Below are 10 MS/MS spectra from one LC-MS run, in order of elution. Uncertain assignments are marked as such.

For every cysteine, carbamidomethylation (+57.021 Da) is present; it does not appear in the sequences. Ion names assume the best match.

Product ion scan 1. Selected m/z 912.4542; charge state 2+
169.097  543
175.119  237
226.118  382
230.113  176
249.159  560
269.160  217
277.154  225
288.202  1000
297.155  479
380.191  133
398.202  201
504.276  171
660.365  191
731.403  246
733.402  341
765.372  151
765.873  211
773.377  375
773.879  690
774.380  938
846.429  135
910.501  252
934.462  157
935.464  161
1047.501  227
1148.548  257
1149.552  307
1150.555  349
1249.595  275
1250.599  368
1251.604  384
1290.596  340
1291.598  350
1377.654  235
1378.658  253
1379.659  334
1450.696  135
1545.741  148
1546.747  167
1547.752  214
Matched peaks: y1 +R 175.119; y2 +L 288.202; y4 +TD 504.276; y6 +GV 660.365; y7 +A 731.403; y8 +D 846.429; y10 +NS 1047.501; y11 +T 1148.548; y12 +T 1249.595; y14 +GA 1377.654; y16 +PA 1545.741; y16^2 773.377; b2 +LY 277.154; a2 249.159; internal PAG 226.118; internal GAT 230.113; internal PAGA 297.155; internal PAGAT 398.202; y16^2 isotope 773.879; y16^2 2nd isotope 774.380; y11 isotope 1149.552; y11 2nd isotope 1150.555; y12 isotope 1250.599; y12 2nd isotope 1251.604; y14 isotope 1378.658; y14 2nd isotope 1379.659; y16 isotope 1546.747; y16 2nd isotope 1547.752
Interpretation: LYPAGATTNSDAGVTDLR via the M+2 peak (99%)
PTMs: none
Elemental formula: C77H124N22O29
Matched intensity: 76%
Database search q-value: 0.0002
Precursor neutral mass: 1822.894 Da (M+2 peak)
Order taken from the database: L1-Y2, P3-A4, G5-A6, N9-S10, G13-V14, T15-D16

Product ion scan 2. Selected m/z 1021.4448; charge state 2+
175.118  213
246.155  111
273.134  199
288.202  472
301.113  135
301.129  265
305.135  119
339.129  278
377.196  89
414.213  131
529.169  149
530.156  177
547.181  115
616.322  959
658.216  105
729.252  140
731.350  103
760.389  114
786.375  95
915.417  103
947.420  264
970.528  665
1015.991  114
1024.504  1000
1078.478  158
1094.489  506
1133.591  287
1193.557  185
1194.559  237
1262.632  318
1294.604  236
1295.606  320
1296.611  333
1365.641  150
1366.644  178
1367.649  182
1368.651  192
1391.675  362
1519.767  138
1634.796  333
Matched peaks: y1 +R 175.118; y2 +A 246.155; y3 +M 377.196; y6 +PAA 616.322; y7 +D 731.350; y9 +SE 947.420; y10 +F 1094.489; y11 +V 1193.557; y12 +T 1294.604; y13 +A 1365.641; b3 +QGD 301.113; b5 +MD 547.181; b5-18 529.169; b5-17 530.156; b6-17 658.216; b7-17 729.252; y11 isotope 1194.559; y12 isotope 1295.606; y12 2nd isotope 1296.611; y13 isotope 1366.644; y13 2nd isotope 1367.649; y13 3rd isotope 1368.651
Interpretation: QGDMDQATVFSEDPAAMAR via the M+2 peak (99%)
PTMs: none
Elemental formula: C83H130N24O32S2
Matched intensity: 50%
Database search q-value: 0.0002
Precursor neutral mass: 2040.875 Da (M+2 peak)
Order taken from the database: Q1-D3, M4-D5, S11-E12, P14-A16

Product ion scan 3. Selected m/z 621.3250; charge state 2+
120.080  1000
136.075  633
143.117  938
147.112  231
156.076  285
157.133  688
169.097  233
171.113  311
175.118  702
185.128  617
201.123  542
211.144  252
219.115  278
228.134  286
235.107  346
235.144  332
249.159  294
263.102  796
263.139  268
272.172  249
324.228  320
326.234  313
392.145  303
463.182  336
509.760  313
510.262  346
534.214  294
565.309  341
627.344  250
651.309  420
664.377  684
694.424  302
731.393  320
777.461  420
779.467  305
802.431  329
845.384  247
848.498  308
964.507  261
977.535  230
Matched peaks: y1 +R 175.118; y4 +NYI 565.309; y5 +V 664.377; y6 +I 777.461; y7 +A 848.498; y8 +E 977.535; b2 +FD 263.102; b3 +E 392.145; b4 +A 463.182; a2 235.107; F immonium 120.080; Y immonium 136.075
Interpretation: FDEAIVNYIR via the M+2 peak (95%)
PTMs: none
Elemental formula: C57H86N14O17
Matched intensity: 38%
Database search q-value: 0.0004
Precursor neutral mass: 1240.635 Da (M+2 peak)
Order taken from the database: F1-D2, N7-I9

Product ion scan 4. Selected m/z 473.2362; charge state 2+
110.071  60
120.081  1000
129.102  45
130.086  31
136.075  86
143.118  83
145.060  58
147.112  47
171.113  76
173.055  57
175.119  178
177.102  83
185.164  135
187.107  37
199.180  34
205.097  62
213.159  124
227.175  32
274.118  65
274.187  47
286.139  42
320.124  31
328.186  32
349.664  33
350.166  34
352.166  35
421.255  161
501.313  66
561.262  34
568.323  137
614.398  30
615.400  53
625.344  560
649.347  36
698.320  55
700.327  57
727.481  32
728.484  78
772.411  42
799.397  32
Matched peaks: no assignments
Interpretation: unidentified
Precursor neutral mass: 944.458 Da

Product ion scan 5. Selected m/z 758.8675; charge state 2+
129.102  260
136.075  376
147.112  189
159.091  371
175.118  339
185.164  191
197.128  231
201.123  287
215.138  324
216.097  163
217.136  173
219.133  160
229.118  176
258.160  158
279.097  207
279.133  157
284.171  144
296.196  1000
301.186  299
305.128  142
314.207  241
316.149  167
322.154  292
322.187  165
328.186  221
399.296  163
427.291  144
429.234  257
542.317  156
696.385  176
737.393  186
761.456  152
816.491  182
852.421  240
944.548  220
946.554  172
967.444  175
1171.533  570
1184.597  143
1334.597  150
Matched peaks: y1 +R 175.118; y8 816.491; y10 +GA 944.548
Interpretation: FDM[Oxidation]CGAASVLGTLR via the M+3 peak (50%) / M[Oxidation]NMDGVRHIRDR via the M+1 peak (10%)
The fragments do not clearly separate these candidates.
Precursor neutral mass: 1515.720 Da (M+3 peak)

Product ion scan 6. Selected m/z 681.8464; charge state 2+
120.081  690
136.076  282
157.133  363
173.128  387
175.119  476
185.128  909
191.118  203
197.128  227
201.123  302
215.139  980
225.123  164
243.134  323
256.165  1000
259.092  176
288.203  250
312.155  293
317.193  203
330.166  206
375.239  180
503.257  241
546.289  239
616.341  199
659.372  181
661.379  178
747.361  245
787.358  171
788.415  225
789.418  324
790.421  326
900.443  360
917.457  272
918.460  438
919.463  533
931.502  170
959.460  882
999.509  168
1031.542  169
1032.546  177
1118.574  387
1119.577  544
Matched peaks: y1 +R 175.119; y3 +AA 317.193; y5 +AD 503.257; y6 +L 616.341; y9 +PDM 959.460; b2 +IA 185.128; b3 +A 256.165; a2 157.133; F immonium 120.081
Interpretation: IAAFPDMLADAAR via the M+1 peak (99%)
PTMs: none
Elemental formula: C60H96N16O18S
Matched intensity: 35%
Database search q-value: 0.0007
Precursor neutral mass: 1361.678 Da (M+1 peak)
Order taken from the database: I1-A2, P5-M7, A9-D10

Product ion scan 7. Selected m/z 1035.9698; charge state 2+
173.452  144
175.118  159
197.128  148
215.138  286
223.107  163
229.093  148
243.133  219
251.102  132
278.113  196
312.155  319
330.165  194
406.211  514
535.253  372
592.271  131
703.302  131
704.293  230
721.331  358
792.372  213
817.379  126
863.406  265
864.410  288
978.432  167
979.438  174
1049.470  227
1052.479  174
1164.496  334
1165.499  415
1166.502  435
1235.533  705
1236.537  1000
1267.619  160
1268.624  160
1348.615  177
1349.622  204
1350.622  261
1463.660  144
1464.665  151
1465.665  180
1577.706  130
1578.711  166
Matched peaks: y3 +CVK 406.211; y4 +E 535.253; y5 +W 721.331; y6 +A 792.372; y7 +A 863.406; y8 +D 978.432; y9 +A 1049.470; y10 +D 1164.496; y11 +A 1235.533; b2 +EL 243.133; b3 +S 330.165; b3-18 312.155; b6-18 703.302; b6-17 704.293; a2 215.138; internal SY-28 223.107; internal NN 229.093; internal SY 251.102; internal YN 278.113; y7 isotope 864.410; y8 isotope 979.438; y10 isotope 1165.499; y10 2nd isotope 1166.502; y11 isotope 1236.537
Interpretation: ELSYNNIADADAAWECVK via the M+2 peak (98%)
PTMs: only the fixed ones
Elemental formula: C89H133N23O32S
Matched intensity: 74%
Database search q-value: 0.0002
Precursor neutral mass: 2069.925 Da (M+2 peak)
Order taken from the database: E1-L2, Y4-I7, C16-K18

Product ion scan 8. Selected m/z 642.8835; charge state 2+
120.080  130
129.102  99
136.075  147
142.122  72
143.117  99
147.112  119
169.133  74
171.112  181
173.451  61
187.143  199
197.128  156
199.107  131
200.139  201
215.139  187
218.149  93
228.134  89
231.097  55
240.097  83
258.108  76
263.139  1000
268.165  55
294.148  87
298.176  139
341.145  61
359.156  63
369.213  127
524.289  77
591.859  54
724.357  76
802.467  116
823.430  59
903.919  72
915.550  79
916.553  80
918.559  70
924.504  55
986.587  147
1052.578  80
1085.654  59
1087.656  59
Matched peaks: y6 802.467; y7 +L 915.550; y8 +A 986.587; b3 +SPL 298.176; b4 +A 369.213; y7 isotope 916.553
Interpretation: SPLALARLWTR via the M+1 peak (60%)
Precursor neutral mass: 1283.752 Da (M+1 peak)

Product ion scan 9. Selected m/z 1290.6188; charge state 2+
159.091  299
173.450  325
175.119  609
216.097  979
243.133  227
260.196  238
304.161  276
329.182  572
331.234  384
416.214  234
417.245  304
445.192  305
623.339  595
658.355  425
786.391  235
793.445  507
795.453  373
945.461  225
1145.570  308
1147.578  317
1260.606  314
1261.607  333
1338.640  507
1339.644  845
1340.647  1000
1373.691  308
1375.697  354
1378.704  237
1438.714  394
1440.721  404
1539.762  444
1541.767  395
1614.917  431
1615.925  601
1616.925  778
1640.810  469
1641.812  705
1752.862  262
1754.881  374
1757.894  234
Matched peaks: y2 +LK 260.196; y3 +A 331.234; y5 +YE 623.339; y7 +GI 793.445; y12 1338.640; b2 +SQ 216.097; b3 +L 329.182; b4 +S 416.214; y12 isotope 1339.644; y12 2nd isotope 1340.647
Interpretation: SQLSSCYLTTVSDDLDGIYEALK via the M+2 peak (90%)
PTMs: only the fixed ones
Elemental formula: C111H176N26O42S
Matched intensity: 34%
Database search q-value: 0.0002
Precursor neutral mass: 2579.223 Da (M+2 peak)
Order taken from the database: S1-Q2, S5-V11, S12-D16, G17-I18, Y19-E20, L22-K23

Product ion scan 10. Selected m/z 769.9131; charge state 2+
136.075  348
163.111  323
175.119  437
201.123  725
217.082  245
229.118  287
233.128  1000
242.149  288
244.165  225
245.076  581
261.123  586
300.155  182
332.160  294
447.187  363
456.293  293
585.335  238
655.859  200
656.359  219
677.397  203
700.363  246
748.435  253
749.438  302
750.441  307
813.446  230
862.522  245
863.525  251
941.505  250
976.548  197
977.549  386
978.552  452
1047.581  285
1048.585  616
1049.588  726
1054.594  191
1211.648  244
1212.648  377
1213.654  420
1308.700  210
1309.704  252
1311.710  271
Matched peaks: y1 +R 175.119; y5 677.397; y6 +A 748.435; y8 +DL 976.548; y9 +A 1047.581; b2 +DL 229.118; a2 201.123; Y immonium 136.075; y6 isotope 749.438; y6 2nd isotope 750.441; y8 isotope 977.549; y8 2nd isotope 978.552; y9 isotope 1048.585; y9 2nd isotope 1049.588
Interpretation: DLPYADLAFEILR via the M+3 peak (99%)
PTMs: none
Elemental formula: C72H110N16O21
Matched intensity: 40%
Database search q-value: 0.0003
Precursor neutral mass: 1537.812 Da (M+3 peak)
Order taken from the database: D1-L2, P3-Y4, D6-L7, F9-L12

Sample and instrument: For digestion, trypsin was used. Measured on Orbitrap Fusion (HCD).